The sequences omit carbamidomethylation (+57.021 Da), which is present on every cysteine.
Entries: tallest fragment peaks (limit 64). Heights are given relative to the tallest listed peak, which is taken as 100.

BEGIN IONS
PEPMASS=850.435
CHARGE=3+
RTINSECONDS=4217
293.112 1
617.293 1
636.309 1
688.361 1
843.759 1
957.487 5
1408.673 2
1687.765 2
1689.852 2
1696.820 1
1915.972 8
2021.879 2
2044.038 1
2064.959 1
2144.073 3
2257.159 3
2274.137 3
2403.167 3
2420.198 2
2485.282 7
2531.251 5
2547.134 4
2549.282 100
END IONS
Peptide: KM(+15.99)NELGEEVKPHFMAIFSAVQK
Confidence: 60%
Annotated peaks:
636.309  b11^2
688.361  y12^2
1408.673  b12
2274.137  y20
2403.167  b21

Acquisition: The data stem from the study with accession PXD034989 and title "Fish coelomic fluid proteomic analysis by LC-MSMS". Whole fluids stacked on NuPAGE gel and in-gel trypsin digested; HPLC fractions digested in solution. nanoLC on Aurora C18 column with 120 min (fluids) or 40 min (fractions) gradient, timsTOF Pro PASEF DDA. The digesting enzyme was trypsin. Measured on timsTOF Pro.